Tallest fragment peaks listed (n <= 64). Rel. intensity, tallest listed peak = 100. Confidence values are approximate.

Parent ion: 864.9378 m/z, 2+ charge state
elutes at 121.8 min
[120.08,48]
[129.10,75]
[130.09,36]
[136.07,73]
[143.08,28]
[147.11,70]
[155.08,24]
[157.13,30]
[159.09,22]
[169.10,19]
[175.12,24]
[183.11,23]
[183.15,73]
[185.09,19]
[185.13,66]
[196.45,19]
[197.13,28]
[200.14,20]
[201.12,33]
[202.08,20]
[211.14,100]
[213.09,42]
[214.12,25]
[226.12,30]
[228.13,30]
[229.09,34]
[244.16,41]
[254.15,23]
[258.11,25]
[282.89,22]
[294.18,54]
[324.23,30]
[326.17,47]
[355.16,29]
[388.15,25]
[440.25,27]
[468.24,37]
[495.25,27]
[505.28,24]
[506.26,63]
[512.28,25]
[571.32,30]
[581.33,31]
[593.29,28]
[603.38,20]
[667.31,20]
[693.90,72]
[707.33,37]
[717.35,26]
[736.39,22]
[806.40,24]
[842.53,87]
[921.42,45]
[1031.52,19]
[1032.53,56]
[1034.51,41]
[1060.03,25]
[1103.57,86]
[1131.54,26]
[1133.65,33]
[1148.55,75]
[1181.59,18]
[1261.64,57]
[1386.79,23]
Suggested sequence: AADPLINLDVNSPDFK (confidence 90%)
Calculated monoisotopic mass: 1727.8730 Da | Precursor mass error: -6.9 ppm | Intensity explained: 40% | Bonds covered: 13 of 15 | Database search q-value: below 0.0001 | Neutral mass: 1727.861 Da | Order not shown by the fragments: P13-D14
Matched peaks:
147.11: y1
294.18: y2
506.26: y4
593.29: y5
707.33: y6
806.40: y7
921.42: y8
1034.51: y9
1148.55: y10
1261.64: y11
736.39: y13++
143.08: b2
258.11: b3
355.16: b4
468.24: b5
581.33: b6
129.10: y1-H2O
130.09: y1-NH3
1131.54: y10-NH3
440.25: a5
324.23: PLI internal
326.17: DPL internal
120.08: imm F
Likely also present: LAVNNIAGIEEVNMIK (2+, m/z 864.48): b2 185.13, y4 505.28, b5 512.28, y9 1032.53, y10 1103.57

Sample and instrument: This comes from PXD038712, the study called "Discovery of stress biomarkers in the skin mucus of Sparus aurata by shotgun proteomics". Material from Sparus aurata was analysed. The sample: material: skin mucus; treatment: hypoxia. Protease: trypsin. Mass spectrometer used: Q Exactive.